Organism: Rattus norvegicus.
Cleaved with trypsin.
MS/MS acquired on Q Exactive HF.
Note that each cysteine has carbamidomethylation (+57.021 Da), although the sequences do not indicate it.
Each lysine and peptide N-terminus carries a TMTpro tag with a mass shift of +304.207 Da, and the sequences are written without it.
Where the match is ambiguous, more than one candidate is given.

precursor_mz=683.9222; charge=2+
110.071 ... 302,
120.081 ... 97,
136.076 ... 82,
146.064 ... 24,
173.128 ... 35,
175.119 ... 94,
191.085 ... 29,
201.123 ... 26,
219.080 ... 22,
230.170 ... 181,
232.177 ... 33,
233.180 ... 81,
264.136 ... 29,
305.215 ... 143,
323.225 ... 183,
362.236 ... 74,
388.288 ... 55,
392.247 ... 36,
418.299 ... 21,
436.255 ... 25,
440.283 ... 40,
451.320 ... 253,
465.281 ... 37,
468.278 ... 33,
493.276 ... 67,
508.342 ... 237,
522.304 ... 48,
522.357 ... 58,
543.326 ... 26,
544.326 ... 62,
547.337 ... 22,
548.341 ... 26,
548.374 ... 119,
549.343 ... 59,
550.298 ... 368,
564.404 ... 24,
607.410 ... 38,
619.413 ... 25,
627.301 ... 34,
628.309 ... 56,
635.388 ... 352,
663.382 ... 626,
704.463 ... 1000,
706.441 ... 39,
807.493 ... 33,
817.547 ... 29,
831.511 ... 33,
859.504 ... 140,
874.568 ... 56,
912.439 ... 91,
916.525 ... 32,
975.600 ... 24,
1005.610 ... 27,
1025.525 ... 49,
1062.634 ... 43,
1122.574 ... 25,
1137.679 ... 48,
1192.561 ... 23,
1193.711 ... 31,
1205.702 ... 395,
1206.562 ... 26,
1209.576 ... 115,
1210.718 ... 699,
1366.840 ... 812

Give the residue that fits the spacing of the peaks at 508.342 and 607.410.
Gap: 99.068 | Match: valine (V) | Residue mass: 99.068

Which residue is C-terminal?
K, that is, lysine.

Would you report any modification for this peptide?
Modifications to report: none.

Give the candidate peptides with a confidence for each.
* GMGIPVGK, probability 99%

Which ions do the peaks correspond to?
y4 704.463; p 1366.840; b4 663.382; b3 550.298; a4 635.388; y1 451.320; y2 508.342; intact tag 305.215; b6 859.504; b1 362.236; b2 493.276; y6 874.568; a3 522.304; y3 607.410; a2 465.281; a6 831.511; b7 916.525; y5 817.547; y7 1005.610

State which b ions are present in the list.
b1, b2, b3, b4, b6 and b7.